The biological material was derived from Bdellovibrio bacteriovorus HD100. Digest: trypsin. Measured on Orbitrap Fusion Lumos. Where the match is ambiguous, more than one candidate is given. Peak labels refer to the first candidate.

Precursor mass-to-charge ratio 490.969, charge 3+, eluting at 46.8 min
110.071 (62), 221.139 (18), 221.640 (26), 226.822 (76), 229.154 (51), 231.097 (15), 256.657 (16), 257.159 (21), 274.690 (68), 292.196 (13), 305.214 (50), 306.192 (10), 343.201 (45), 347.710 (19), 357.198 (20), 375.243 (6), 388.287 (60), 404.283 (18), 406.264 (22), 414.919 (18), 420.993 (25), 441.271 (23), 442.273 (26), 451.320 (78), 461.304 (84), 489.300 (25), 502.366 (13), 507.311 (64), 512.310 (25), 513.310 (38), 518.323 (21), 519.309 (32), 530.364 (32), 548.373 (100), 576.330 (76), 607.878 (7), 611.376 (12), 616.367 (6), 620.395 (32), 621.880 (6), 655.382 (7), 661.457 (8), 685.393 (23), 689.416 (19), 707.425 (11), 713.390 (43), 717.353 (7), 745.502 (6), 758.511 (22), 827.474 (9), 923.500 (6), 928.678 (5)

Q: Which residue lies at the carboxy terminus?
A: Leucine or isoleucine, i.e. L/I.

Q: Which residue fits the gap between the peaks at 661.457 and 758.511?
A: The observed gap, 97.054, agrees with the residue mass of proline (P), 97.053.

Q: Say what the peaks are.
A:
mz,ion
229.154,y2 +PI
661.457,y3 +K[TMTpro]
758.511,y4 +P
404.283,b1 +[TMTpro]-V
519.309,b2 +D
576.330,b3 +G
713.390,b4 +H
357.198,b4++
621.880,b6++ +PK[TMTpro]
685.393,a4
110.071,imm H
305.214,intact tag

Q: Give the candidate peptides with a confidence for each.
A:
1. [TMTpro]-VDGHPK[TMTpro]PI (99%)

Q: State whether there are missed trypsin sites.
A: Missed cleavages: none.